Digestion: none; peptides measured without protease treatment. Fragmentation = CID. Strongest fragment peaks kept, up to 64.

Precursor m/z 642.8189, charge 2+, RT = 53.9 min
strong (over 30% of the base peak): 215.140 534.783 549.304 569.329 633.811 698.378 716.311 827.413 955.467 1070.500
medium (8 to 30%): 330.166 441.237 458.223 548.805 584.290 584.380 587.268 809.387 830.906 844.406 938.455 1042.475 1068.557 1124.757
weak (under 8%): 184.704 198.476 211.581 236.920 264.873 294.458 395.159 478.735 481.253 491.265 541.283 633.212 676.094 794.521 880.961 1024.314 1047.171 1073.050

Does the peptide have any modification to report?
No.

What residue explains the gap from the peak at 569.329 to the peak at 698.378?
The distance between the peaks is 129.049, which fits the residue mass of glutamate (E), 129.043.

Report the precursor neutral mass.
The expression (m/z − 1.00728) × 2 evaluates to 1283.623 Da.

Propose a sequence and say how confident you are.
1) SEIQEEKPEPV (firm, 99%)

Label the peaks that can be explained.
* 215.140 = y2
* 330.166 = b3
* 441.237 = y4
* 458.223 = b4
* 534.783 = y9^2
* 569.329 = y5
* 584.290 = b10^2
* 587.268 = b5
* 633.811 = precursor-H2O^2
* 698.378 = y6
* 716.311 = b6
* 827.413 = y7
* 844.406 = b7
* 938.455 = y8-NH3
* 955.467 = y8
* 1068.557 = y9
* 1070.500 = b9